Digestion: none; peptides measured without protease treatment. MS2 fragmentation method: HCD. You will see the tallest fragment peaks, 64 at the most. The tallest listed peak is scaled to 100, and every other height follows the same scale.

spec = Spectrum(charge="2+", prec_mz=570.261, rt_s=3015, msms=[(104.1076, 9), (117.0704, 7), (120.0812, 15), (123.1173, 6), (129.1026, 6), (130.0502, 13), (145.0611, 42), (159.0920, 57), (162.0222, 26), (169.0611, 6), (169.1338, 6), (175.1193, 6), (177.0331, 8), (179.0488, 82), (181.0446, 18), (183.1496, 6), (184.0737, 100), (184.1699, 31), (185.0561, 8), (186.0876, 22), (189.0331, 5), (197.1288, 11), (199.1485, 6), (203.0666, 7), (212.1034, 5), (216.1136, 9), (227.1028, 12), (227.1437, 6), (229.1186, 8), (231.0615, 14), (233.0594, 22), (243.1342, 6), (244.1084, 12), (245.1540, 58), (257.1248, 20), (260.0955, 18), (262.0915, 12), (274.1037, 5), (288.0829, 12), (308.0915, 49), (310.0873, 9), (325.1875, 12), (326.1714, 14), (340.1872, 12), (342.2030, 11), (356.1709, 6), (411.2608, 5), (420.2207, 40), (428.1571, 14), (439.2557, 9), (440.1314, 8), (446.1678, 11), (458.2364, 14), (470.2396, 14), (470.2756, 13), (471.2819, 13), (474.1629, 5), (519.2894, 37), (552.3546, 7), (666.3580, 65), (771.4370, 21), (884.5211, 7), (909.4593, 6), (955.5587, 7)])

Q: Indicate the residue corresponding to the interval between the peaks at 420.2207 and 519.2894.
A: Peak-to-peak difference 99.0687; matches valine (V), residue mass 99.0684.

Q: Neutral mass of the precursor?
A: The neutral mass is 1138.507 Da, from (m/z − 1.00728) × 2.

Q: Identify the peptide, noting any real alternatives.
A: DDGWFVGTSR (0.99)

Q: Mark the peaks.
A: y6 (666.3580), immonium W (159.0920), y4 (420.2207), y5 (519.2894), immonium F (120.0812), b2 (231.0615), b3 (288.0829), a4 (446.1678), a2 (203.0666), y8 (909.4593), y1 (175.1193), b4 (474.1629)

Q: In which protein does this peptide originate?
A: Sorbin and SH3 domain-containing protein 1 (Sorbs1, Q62417), residues 1263 to 1272; it is shared, with other genes numbering 1.

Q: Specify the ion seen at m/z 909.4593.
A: The ion y8 gives the peak at m/z 909.4593; it corresponds to the last 8 residues (GWFVGTSR), charge 1+.

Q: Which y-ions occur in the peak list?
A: y1, y4, y5, y6 and y8.